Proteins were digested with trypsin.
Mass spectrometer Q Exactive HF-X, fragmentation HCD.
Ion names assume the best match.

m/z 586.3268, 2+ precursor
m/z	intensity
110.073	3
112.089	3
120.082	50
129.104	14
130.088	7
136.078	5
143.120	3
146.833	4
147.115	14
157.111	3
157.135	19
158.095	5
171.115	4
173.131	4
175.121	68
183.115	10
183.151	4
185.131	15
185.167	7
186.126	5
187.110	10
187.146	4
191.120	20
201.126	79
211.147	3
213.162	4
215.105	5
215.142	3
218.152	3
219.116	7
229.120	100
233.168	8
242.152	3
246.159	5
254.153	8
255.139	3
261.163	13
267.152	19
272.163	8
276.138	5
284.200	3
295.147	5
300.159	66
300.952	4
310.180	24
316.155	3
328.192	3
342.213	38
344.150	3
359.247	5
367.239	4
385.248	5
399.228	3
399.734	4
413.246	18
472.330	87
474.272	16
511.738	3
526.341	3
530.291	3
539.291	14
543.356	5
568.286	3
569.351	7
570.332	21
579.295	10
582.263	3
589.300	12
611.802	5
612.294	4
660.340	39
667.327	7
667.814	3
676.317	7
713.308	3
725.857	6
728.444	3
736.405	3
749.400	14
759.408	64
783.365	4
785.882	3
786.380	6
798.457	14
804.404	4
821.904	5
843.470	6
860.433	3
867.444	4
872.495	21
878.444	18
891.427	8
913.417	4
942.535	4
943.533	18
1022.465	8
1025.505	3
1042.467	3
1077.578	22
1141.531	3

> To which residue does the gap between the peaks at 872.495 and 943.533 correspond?
A residue mass of 71.037, that of alanine (A), matches the observed gap of 71.038.

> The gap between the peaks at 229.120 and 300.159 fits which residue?
The interval measures 71.039 and matches alanine (A), residue mass 71.037.

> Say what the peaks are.
y1 +R 175.121, y4 +ALD 474.272, y5 +D 589.300, y6 +A 660.340, y7 +V 759.408, y8 +I 872.495, y9 +A 943.533, b2 +DL 229.120, b3 +A 300.159, b4 +I 413.246, y1-H2O 157.111, y1-NH3 158.095, a2 201.126, a3 272.163, a4 385.248, internal-VA-CO 143.120, internal-LA-CO 157.135, internal-VA 171.115, internal-LA 185.131, internal-IV-CO 185.167, internal-IV 213.162, internal-AIV 284.200, internal-IVAD 399.228, immonium R-NH3 112.089

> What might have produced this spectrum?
{"DLAIVADALDR": "very strong"}

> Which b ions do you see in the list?
b2, b3 and b4.

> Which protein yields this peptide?
Exodeoxyribonuclease V subunit gamma (KIJ07_04115, A0ABS7V2L2, Leuconostoc gelidum), residues 173 to 183 (not unique: other genes encoding it, 2).

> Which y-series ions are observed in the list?
y1, y4, y5, y6, y7, y8 and y9.

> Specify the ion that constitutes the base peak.
mz=229.120; ion=b2; description=the first 2 residues (DL), charge 1+